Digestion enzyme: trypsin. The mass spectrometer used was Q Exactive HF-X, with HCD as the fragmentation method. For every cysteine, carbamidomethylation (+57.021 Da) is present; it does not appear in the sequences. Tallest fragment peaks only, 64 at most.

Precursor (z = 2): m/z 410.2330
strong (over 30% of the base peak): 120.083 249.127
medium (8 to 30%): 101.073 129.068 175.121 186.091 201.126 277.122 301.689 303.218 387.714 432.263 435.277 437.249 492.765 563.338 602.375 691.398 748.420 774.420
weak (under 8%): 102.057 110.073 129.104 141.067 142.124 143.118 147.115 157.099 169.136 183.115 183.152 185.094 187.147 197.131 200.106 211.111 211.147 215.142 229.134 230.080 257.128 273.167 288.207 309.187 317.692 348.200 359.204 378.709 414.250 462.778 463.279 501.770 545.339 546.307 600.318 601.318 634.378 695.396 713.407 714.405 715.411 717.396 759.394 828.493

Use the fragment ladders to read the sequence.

The precursor ion (m/z 410.2330, charge 2+) has a neutral mass of 818.451 Da.

y series | from C-terminus | start H2O + H+ (19.018):
y1 175.121: +156.103 = R
y2 288.207: +113.086 = L/I
y3 435.277: +147.070 = F
y4 563.338: +128.061 = Q
y5 634.378: +71.040 = A
y6 691.398: +57.020 = G
y7 748.420: +57.022 = G
Final y -> MH+: 71.04 = A

Series: b; read from: N-terminus; start: a proton (1.007):
b? 129.068: +128.061 = a mass that would fit Q, or A + G
b? 186.091: +57.023 = G
b? 257.128: +71.037 = A

The matched peptide is AGGAQFLR, calculated mass 818.440 Da. The steps do not tell L from I, so the letters chosen there are not shown by the ladders.

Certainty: 0.99
Peak identities: 175.121 = y1, 288.207 = y2, 435.277 = y3, 563.338 = y4, 634.378 = y5, 317.692 = y5^2+, 691.398 = y6, 748.420 = y7, 129.068 = b2, 186.091 = b3, 257.128 = b4, 546.307 = y4-NH3, 101.073 = a2, 229.134 = a4, 200.106 = internal-AQ, 120.083 = immonium F